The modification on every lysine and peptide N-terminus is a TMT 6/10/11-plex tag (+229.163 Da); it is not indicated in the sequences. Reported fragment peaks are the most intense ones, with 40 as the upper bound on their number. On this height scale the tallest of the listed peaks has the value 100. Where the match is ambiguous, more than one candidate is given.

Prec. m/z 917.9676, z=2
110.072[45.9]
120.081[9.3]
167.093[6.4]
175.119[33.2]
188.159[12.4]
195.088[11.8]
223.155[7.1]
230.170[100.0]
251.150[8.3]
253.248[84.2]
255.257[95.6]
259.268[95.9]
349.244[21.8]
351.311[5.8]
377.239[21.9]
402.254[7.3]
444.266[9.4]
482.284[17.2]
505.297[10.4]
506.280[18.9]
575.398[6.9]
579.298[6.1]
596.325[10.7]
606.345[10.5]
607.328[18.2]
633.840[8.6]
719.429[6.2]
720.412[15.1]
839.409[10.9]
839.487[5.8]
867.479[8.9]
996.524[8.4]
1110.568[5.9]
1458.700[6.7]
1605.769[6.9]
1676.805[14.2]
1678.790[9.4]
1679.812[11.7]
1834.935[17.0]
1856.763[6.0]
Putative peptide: FQ[Deamidated]TLFENENGHIR, very high, 98%
Chemical formula: C79[13C]4H124N21[15N]O25 | Calculated mass: 1833.9213 Da | Backbone bonds with an ion: 10 of 12 | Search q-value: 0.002 | Observed mass: 1833.921 Da | Stretches of unproven order: G10-I12
Explained peaks:
intact tag	230.170
H immonium	110.072
y1	175.119
b1	377.239
a1	349.244
b2	506.280
b3	607.328
y4	482.284
prec	1834.935
b4	720.412
y7	839.409
y5	596.325
F immonium	120.081
b5	867.479
b6	996.524
y12	1458.700
y5-NH3	579.298
b7	1110.568
a5	839.487

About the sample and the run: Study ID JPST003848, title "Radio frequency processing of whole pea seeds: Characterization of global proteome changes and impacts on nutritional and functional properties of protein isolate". The analysed material came from Lathyrus oleraceus subsp. oleraceus. Recorded for this sample: material: seed protein isolate. The peptides come from proteins digested with trypsin. Source instrument: Q Exactive.